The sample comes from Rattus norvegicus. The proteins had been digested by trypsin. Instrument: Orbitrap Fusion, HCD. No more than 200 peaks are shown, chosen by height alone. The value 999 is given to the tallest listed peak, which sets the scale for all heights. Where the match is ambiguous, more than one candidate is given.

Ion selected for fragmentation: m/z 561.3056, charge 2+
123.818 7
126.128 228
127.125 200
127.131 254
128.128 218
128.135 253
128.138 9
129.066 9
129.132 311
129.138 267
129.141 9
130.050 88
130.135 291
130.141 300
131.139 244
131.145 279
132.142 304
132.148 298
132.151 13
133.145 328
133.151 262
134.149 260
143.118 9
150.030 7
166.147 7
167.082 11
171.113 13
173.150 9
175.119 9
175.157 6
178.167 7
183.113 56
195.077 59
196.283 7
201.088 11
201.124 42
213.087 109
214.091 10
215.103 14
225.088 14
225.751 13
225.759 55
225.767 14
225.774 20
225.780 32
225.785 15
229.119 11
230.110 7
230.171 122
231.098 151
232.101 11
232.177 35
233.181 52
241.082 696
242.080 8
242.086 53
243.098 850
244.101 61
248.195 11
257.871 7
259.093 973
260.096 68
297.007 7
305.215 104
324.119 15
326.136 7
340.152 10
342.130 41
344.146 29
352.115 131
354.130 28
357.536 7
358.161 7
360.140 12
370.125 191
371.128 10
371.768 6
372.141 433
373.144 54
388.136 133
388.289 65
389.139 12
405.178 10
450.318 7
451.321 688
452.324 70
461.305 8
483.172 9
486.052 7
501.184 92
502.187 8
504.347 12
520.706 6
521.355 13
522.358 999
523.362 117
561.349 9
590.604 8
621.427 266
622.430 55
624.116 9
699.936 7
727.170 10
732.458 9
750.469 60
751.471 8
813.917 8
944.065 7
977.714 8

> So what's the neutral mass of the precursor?
1120.597 Da, where the mass equals 2 times (m/z − 1.00728).

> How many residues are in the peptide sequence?
Residue count: 7.

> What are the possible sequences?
{"(ac)-AEEEVAK(tmtpro)": "98%"}

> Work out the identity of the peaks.
reporter 126.128, reporter 127.125, reporter 127.131, reporter 128.128, reporter 128.135, reporter 128.138, reporter 129.132, reporter 129.138, reporter 129.141, reporter 130.135, reporter 130.141, reporter 131.139, reporter 131.145, reporter 132.142, reporter 132.148, reporter 132.151, reporter 133.145, reporter 133.151, reporter 134.149, internal VA-CO 143.118, internal VA 171.113, internal EV-CO 201.124, a2 215.103, b2-H2O 225.088, internal EV 229.119, internal EE-CO 231.098, internal EE-CO isotope 232.101, internal EE-H2O 241.082, internal EE-H2O isotope 242.086, b2 243.098, b2 isotope 244.101, internal EE 259.093, internal EE isotope 260.096, intact tag 305.215, internal EEV-H2O 340.152, a3 344.146, b3-H2O 354.130, internal EEV 358.161, internal EEE-H2O 370.125, internal EEE-H2O isotope 371.128, b3 372.141, b3 isotope 373.144, internal EEE 388.136, internal EEE isotope 389.139, y1 451.321, y1 isotope 452.324, b4-H2O 483.172, b4 501.184, b4 isotope 502.187, y2-H2O 504.347, y2 522.358, y2 isotope 523.362, y3 621.427, y3 isotope 622.430, y4-H2O 732.458, y4 750.469, y4 isotope 751.471

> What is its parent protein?
Rabankyrin-5 (Ankfy1, D4A1J6), residues 2 to 8.